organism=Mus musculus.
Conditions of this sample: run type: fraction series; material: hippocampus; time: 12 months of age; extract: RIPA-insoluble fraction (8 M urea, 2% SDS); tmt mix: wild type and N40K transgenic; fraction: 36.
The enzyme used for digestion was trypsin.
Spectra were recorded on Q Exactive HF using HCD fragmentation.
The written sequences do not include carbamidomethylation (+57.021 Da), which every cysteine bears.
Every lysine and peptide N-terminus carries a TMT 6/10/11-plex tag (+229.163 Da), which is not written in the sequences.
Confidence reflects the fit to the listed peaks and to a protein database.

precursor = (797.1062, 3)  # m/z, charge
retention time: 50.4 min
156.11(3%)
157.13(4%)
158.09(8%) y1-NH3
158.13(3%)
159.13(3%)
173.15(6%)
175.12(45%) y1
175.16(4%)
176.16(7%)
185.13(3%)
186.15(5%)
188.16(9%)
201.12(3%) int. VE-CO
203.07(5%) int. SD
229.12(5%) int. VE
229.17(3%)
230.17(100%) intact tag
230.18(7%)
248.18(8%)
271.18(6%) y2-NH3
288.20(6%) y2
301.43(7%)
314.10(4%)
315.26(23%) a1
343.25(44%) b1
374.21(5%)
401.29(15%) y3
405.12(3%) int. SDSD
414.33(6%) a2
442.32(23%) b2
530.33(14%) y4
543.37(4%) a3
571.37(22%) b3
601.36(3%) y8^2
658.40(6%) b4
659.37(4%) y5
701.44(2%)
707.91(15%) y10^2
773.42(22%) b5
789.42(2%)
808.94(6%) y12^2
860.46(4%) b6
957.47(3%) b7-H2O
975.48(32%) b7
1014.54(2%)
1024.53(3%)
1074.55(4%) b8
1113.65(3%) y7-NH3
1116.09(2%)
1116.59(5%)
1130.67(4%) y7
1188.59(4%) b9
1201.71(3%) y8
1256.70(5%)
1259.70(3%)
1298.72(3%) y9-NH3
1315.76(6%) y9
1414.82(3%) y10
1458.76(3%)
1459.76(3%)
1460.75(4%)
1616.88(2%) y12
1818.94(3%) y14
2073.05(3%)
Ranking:
1. LVESDSDVNANKEELLR	0.99
Formula: C96[13C]8H175N25[15N]2O36; Mass error: +2.7 ppm; From protein: Neuron navigator 1 (Nav1, Q8CH77); Residues: 1696-1712; Species: Mus musculus; Neutral mass: 2388.297 Da; Residues the ladder does not order: N11-K12